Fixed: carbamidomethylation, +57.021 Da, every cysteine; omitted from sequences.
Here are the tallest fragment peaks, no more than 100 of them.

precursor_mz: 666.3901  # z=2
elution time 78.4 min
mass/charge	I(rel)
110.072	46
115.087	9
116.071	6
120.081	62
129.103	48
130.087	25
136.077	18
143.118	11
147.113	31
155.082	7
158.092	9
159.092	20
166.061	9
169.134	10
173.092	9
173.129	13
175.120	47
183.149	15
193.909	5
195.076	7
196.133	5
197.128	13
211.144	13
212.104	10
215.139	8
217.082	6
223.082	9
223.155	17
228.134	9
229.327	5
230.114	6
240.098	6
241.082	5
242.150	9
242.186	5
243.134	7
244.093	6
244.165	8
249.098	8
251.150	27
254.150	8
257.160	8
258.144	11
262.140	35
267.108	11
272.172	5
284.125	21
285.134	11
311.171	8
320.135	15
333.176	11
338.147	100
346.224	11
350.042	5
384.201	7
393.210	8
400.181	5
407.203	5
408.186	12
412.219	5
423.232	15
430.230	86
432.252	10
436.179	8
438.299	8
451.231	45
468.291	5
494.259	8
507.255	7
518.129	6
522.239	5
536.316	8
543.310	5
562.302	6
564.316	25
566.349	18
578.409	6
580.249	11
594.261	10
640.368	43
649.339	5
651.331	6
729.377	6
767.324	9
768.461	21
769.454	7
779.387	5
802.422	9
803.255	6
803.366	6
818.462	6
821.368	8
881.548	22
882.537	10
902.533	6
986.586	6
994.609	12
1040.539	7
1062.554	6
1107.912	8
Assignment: AEHLLKPLPADK
Est. probability: 0.99
Not ruled out: none
Elemental formula: C61H102N16O17 | Monoisotopic mass: 1330.7609 Da | Cleavages seen: 10 of 11
Fragment ions: [(110.072, "H immonium"), (129.103, "y1-H2O"), (130.087, "y1-NH3"), (147.113, "y1"), (173.092, "a2"), (262.140, "y2"), (284.125, "int. PAD"), (320.135, "b3-H2O"), (333.176, "y3"), (338.147, "b3"), (412.219, "y4-H2O"), (423.232, "a4"), (430.230, "y4"), (451.231, "b4"), (494.259, "int. PLPAD"), (536.316, "a5"), (543.310, "y5"), (564.316, "b5"), (566.349, "y10(2+)"), (640.368, "y6"), (768.461, "y7"), (881.548, "y8")]

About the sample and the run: The biological material was derived from Homo sapiens. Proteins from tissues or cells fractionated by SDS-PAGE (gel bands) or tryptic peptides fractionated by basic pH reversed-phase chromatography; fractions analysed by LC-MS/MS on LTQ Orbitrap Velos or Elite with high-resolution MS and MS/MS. Recorded for this sample: clinical group: histologically normal; time: adult; material: spinal cord; extract: SDS-PAGE gel protein fractionation; method: gel fractionation, LTQ Orbitrap Elite; fraction: 19. Fragmentation method: HCD.